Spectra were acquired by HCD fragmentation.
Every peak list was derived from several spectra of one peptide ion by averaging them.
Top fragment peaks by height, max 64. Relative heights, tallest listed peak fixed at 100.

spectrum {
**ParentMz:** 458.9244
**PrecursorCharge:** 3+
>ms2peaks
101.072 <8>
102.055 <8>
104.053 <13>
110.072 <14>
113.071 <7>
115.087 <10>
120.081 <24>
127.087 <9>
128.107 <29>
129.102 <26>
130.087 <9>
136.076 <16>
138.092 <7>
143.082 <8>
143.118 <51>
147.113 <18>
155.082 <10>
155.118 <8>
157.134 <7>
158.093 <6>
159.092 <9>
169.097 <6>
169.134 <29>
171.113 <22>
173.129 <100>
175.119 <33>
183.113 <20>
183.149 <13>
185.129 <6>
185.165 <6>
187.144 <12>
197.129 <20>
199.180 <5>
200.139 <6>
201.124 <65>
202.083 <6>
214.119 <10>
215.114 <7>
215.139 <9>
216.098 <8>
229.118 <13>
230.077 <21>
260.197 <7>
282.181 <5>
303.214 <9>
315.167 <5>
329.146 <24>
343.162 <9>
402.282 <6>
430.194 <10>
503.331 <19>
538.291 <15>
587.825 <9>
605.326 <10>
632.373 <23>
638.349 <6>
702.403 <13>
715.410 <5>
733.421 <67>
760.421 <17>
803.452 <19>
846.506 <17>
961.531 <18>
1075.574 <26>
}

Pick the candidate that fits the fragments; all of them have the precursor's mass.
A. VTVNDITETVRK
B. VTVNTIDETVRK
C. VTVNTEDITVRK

Which one? A, VTVNDITETVRK.

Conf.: high, 99%
Assigned peaks: [(173.129, "a2"), (733.421, "y6"), (201.124, "b2"), (1075.574, "y9"), (129.102, "y1-18"), (329.146, "int VND"), (632.373, "y5"), (230.077, "int ND"), (197.129, "int IT-18"), (183.113, "b2-18"), (503.331, "y4"), (961.531, "y8"), (147.113, "y1"), (846.506, "y7"), (538.291, "y9^2+"), (229.118, "int DI"), (187.144, "int IT-28"), (214.119, "int VN"), (430.194, "int TVND"), (130.087, "y1-17"), (303.214, "y2"), (215.139, "int IT"), (587.825, "y10^2+"), (343.162, "int NDI"), (102.055, "imm(E)"), (638.349, "y11^2+"), (202.083, "int ND-28"), (402.282, "y3"), (315.167, "int TVN"), (282.181, "b3-18"), (715.410, "y6-18")]